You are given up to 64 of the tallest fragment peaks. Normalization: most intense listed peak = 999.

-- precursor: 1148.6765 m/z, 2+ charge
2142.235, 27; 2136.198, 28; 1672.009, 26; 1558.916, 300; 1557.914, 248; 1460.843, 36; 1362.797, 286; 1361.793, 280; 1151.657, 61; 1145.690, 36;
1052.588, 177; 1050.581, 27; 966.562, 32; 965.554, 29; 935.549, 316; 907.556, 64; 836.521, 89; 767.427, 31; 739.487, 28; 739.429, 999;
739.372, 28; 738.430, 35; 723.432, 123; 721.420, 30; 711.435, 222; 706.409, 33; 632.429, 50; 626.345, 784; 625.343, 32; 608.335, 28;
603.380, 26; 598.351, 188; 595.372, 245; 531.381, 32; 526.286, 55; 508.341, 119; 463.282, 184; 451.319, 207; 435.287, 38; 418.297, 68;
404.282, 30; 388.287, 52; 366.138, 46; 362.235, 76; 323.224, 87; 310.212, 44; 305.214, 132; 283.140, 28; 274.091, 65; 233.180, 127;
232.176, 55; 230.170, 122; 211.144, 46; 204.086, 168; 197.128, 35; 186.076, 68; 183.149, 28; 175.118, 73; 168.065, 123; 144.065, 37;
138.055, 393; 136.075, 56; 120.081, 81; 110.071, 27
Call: (+304.21)-GTYIPVPIVSELQSGK(+304.21)
Certainty: 99%
Modifications: a TMTpro tag on the N-terminus and a TMTpro tag on K16
Matched intensity: 73%
Cleavages seen: 13 of 15
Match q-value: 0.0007
Species: Homo sapiens
Neutral mass: 2295.338 Da
Marked peaks: imm. Y (136.08), int IP-CO (183.15), int PV (197.13), int IP (211.14), tag ion (305.21), int IPV (310.21), b1 (362.24), a2 (435.29), y1 (451.32), b2 (463.28), y2 (508.34), int PIVSE (526.29), y3 (595.37), a3 (598.35), b3-H2O (608.34), b3 (626.35), y4-NH3 (706.41), a4 (711.44), b4-H2O (721.42), y4 (723.43), b4 (739.43), y5 (836.52), a6 (907.56), b6 (935.55), y6 (965.55), y6 isotope (966.56), y7 (1052.59), b8 (1145.69), y8 (1151.66), y10 (1361.79), y10 isotope (1362.80), y12 (1557.91), y12 isotope (1558.92)

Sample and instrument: organism=Homo sapiens. Proteolysis was carried out with trypsin. Mass spectrometer: Orbitrap Exploris 480. Fragmentation method: HCD.